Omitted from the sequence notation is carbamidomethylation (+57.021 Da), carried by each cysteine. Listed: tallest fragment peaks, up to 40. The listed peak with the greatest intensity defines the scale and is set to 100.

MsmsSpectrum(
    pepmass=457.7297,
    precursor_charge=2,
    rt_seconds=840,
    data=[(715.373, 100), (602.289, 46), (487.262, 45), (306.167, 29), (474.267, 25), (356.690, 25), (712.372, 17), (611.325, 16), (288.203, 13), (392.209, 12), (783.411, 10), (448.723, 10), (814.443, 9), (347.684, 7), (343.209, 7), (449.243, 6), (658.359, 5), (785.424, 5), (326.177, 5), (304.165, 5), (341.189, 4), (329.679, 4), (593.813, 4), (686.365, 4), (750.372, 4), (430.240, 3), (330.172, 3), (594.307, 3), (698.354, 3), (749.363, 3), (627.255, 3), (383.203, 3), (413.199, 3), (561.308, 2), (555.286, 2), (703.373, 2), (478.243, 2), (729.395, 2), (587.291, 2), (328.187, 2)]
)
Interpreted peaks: 288.203 y2; 474.267 y4; 611.325 y5; 306.167 y5^2; 712.372 y6; 356.690 y6^2; 783.411 y7; 392.209 y7^2; 627.255 b6; 347.684 y6-H2O^2; 383.203 y7-H2O^2; 448.723 prec-H2O^2
Rank 1: MATHGELR - near certain
Molecular formula: C37H63N13O12S
Mass error: +0.9 ppm
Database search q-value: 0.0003
Species: Myxococcus xanthus
Measured neutral mass: 913.445 Da
Termini: one end was not made by the enzyme
Order not fixed by the main ion series: G5-E6, L7-R8

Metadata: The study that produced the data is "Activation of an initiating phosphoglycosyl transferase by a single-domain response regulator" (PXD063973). The sample originates from Myxococcus xanthus DK 1622. Conditions of this sample: strain: DK1622 background; material: cells. Cleaved with trypsin. Instrument = Orbitrap Exploris 480; fragmentation = HCD.